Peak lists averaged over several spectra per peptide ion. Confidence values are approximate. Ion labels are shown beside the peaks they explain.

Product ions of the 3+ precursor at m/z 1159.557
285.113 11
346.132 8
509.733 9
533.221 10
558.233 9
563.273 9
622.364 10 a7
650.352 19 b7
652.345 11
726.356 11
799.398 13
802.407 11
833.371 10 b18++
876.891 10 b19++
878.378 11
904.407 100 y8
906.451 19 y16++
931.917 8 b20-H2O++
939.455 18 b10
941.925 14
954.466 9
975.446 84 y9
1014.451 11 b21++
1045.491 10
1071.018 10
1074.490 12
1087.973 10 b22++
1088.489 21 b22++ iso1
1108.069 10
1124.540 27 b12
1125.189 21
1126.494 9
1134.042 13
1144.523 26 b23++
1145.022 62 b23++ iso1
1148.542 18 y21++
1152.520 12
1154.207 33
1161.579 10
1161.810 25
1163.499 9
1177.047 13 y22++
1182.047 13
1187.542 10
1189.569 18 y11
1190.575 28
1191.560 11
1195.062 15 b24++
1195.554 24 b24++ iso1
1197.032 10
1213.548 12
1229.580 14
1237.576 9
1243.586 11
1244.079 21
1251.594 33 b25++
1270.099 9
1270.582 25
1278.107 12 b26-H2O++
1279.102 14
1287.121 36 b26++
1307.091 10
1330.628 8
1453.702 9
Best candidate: HTGAGILSMANAGPNTN(+0.98)GSQFFITLAPC(+57.02)QSLDGK (prob. 70%) / HTGAGILSMANAGPN(+0.98)TNGSQFFITLAPC(+57.02)QSLDGK (prob. 20%)

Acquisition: Biological source: Zea mays. Fragmentation | CID.